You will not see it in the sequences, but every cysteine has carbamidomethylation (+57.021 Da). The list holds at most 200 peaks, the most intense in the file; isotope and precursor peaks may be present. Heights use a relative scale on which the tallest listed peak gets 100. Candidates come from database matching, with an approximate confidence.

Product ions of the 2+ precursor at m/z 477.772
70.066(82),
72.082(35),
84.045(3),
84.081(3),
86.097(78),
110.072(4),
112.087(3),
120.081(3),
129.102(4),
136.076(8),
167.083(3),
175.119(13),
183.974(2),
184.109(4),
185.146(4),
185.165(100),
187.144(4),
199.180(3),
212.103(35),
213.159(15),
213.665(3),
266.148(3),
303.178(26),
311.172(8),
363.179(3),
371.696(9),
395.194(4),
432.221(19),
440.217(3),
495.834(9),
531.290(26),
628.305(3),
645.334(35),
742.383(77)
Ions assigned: P immonium (70.066), V immonium (72.082), E-H2O immonium (84.045), L/I immonium (86.097), R-NH3 immonium (112.087), y1 (175.119), int(PN-CO) (184.109), a2 (185.165), int(PN) (212.103), b2 (213.159), y5++ (266.148), y3 (303.178), int(PNV) (311.172), y7-NH3++ (363.179), y7++ (371.696), y4 (432.221), int(PNVE) (440.217), y5 (531.290), y6-NH3 (628.305), y6 (645.334), y7 (742.383)
Candidates:
1. VIPNVEGAR [99%]
Chemical formula: C41H71N13O13; Calculated mass: 953.5294 Da; Explained intensity: 92%; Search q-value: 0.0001; Measured neutral mass: 953.529 Da

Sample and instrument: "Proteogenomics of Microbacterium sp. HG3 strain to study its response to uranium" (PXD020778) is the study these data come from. Species sampled: Microbacterium sp. Sample details: strain: HG3. Proteins were proteolysed with trypsin. Acquisition was done on Q Exactive HF.